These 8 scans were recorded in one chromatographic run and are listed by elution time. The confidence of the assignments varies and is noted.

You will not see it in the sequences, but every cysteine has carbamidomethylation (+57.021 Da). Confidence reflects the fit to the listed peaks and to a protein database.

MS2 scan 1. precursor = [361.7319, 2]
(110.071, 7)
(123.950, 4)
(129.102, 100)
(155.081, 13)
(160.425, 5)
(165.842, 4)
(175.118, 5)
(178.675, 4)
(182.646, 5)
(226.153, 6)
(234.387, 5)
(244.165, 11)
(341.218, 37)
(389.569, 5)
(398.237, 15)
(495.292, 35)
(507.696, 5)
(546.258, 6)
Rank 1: VKPGPPK (99%)
Chemical formula: C34H59N9O8
Assignments: 129.10 [y1-H2O+]; 226.15 [y2-H2O+]; 244.17 [y2+]; 341.22 [y3+]; 398.24 [y4+]; 495.29 [y5+]

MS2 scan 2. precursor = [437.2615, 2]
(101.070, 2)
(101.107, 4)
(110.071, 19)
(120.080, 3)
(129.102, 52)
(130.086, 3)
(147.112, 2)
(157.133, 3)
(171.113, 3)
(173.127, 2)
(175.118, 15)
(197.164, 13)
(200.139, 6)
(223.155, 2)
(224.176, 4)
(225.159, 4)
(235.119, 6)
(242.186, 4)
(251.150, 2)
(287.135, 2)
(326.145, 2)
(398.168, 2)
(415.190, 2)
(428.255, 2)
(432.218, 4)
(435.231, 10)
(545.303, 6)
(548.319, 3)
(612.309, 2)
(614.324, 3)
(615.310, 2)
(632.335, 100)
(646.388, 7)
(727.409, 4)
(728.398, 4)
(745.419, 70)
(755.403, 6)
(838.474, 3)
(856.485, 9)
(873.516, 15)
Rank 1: KLSLQER (99%)
Chemical formula: C37H68N12O12
Assignments: 101.07 [Imm-Q]; 101.11 [a1+]; 175.12 [y1+]; 224.18 [b2-H2O+]; 225.16 [b2-NH3+]; 242.19 [b2+]; 287.14 [y2-NH3+]; 415.19 [y3-NH3+]; 428.26 [precursor-H2O++]; 432.22 [y3+]; 545.30 [y4+]; 614.32 [y5-H2O+]; 615.31 [y5-NH3+]; 632.34 [y5+]; 727.41 [y6-H2O+]; 728.40 [y6-NH3+]; 745.42 [y6+]; 873.52 [precursor+]

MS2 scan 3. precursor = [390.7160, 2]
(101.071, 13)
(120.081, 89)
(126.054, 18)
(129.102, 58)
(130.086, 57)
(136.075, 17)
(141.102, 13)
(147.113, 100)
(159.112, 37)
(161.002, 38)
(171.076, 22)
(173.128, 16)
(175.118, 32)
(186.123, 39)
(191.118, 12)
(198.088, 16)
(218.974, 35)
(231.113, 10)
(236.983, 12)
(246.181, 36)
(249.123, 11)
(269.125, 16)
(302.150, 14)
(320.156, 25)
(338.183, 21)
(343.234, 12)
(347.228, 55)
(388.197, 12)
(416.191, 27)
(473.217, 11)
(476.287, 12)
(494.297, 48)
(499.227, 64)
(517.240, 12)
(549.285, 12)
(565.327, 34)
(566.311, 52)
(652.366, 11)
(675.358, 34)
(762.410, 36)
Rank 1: QSAFTVK (99%)
Chemical formula: C35H57N9O11
Assignments: 101.07 [a1+]; 120.08 [Imm-F]; 129.10 [y1-H2O+]; 130.09 [y1-NH3+]; 147.11 [y1+]; 198.09 [b2-H2O+]; 231.11 [internal FT-H2O]; 246.18 [y2+]; 249.12 [internal FT]; 269.13 [b3-H2O+]; 347.23 [y3+]; 416.19 [b4-H2O+]; 476.29 [y4-H2O+]; 494.30 [y4+]; 517.24 [b5-H2O+]; 652.37 [y6+]

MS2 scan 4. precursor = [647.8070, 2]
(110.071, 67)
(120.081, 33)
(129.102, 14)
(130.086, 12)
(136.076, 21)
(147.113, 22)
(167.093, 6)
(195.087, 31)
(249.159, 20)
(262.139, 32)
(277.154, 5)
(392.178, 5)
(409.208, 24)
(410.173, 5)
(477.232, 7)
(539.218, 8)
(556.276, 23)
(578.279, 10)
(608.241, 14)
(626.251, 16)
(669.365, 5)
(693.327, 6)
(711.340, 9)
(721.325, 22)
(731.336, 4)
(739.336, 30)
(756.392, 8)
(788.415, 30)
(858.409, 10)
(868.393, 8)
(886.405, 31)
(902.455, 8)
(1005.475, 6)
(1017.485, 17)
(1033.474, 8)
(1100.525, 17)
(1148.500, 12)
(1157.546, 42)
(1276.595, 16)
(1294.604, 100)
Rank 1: HGGGTESLFFDK (99%)
Chemical formula: C58H83N15O19
Assignments: 110.07 [Imm-H]; 120.08 [Imm-F]; 129.10 [y1-H2O+]; 130.09 [y1-NH3+]; 147.11 [y1+]; 167.09 [a2+]; 195.09 [b2+]; 262.14 [y2+]; 392.18 [y3-NH3+]; 409.21 [y3+]; 410.17 [internal FFD]; 477.23 [internal ESLF]; 539.22 [b6+]; 556.28 [y4+]; 608.24 [b7-H2O+]; 626.25 [b7+]; 669.37 [y5+]; 711.34 [a8+]; 721.33 [b8-H2O+]; 739.34 [b8+]; 756.39 [y6+]; 858.41 [a9+]; 868.39 [b9-H2O+]; 886.41 [b9+]; 1005.48 [a10+]; 1033.47 [b10+]; 1100.53 [y10+]; 1148.50 [b11+]; 1157.55 [y11+]; 1294.60 [precursor+]

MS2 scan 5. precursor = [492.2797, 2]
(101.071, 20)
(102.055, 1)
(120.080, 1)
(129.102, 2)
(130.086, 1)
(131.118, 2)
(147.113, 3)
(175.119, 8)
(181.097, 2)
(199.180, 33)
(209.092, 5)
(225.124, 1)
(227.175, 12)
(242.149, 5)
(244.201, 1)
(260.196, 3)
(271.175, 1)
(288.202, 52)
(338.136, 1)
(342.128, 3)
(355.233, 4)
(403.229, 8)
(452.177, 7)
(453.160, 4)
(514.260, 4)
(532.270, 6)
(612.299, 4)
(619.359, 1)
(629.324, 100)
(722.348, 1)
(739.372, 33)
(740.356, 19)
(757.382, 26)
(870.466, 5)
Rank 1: LIQPEDLR (70%) / LLQPEDLR (30%)
The sequence fits with Ile and with Leu.
Assignments for the first candidate: 101.07 [Imm-Q]; 102.06 [Imm-E]; 175.12 [y1+]; 199.18 [a2+]; 227.18 [b2+]; 242.15 [internal IQ]; 271.18 [y2-NH3+]; 288.20 [y2+]; 342.13 [internal PED]; 355.23 [b3+]; 403.23 [y3+]; 514.26 [y4-H2O+]; 532.27 [y4+]; 612.30 [y5-NH3+]; 629.32 [y5+]; 739.37 [y6-H2O+]; 740.36 [y6-NH3+]; 757.38 [y6+]; 870.47 [y7+]

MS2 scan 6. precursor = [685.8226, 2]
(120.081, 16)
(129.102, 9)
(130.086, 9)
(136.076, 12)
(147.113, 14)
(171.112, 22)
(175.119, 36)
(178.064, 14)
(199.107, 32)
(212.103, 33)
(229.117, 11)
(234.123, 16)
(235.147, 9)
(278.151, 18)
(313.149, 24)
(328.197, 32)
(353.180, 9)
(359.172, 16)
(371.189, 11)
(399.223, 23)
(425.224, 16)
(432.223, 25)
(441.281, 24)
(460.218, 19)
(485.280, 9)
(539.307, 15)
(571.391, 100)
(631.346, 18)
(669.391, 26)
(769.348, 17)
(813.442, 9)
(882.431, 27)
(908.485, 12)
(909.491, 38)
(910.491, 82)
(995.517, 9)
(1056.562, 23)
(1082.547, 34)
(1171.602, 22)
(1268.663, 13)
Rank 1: CQSILNMAMFR (99%)
Chemical formula: C57H95N17O16S3
Assignments: 120.08 [Imm-F]; 175.12 [y1+]; 769.35 [y6+]; 882.43 [y7+]; 995.52 [y8+]; 1082.55 [y9+]

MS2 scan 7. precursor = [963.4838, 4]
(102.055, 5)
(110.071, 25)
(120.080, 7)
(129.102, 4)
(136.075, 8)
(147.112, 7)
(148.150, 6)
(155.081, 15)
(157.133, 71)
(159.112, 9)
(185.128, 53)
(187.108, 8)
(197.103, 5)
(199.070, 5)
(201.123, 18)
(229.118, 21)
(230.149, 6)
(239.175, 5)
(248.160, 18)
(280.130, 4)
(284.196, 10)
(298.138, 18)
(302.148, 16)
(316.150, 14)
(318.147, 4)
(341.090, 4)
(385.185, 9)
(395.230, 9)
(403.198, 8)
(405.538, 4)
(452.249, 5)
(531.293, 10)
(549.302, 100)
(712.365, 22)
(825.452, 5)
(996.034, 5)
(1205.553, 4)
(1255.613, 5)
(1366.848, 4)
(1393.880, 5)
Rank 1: AIVESVESCEISLRPLLVSHVM[Oxidation]ACGGNTLYPGFTK (90%)
Chemical formula: C168H272N44O53S3
Assignments: 102.06 [Imm-E]; 110.07 [Imm-H]; 120.08 [Imm-F]; 129.10 [y1-H2O+]; 136.08 [Imm-Y]; 147.11 [y1+]; 155.08 [internal PG]; 157.13 [a2+]; 159.11 [internal SV-CO]; 185.13 [b2+]; 187.11 [internal SV]; 201.12 [internal IS]; 229.12 [internal VE]; 230.15 [y2-H2O+]; 248.16 [y2+]; 284.20 [b3+]; 298.14 [internal VES-H2O]; 302.15 [internal PGF]; 316.15 [internal VES]; 318.15 [internal VM[Oxidation]A]; 395.23 [y3+]; 403.20 [internal PGFT]; 452.25 [y4+]; 531.29 [y5-H2O+]; 549.30 [y5+]; 712.37 [y6+]; 825.45 [y7+]

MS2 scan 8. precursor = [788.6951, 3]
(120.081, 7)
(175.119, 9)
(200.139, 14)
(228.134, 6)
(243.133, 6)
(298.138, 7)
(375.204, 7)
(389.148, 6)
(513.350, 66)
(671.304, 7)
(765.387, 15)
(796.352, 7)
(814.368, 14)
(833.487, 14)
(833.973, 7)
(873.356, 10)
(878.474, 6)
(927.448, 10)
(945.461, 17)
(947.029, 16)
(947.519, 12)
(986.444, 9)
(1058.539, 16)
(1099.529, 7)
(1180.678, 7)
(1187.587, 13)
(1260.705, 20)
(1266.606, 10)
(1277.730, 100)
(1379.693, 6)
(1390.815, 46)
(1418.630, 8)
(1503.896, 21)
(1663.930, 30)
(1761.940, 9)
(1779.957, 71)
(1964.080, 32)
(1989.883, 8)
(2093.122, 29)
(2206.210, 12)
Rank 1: NLFPSNCLGMMLLSDAHQCR (90%)
Chemical formula: C98H158N30O30S4
Assignments: 120.08 [Imm-F]; 175.12 [y1+]; 200.14 [a2+]; 228.13 [b2+]; 375.20 [b3+]; 671.30 [y5+]; 873.36 [y7+]; 986.44 [y8+]; 1099.53 [y9+]; 1418.63 [y12+]; 1989.88 [y17+]

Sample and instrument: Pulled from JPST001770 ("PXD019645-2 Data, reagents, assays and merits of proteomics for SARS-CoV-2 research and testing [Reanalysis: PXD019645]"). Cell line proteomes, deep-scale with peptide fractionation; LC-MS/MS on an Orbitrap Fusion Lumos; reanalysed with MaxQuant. Proteins were proteolysed with trypsin. Measured on Orbitrap Fusion Lumos.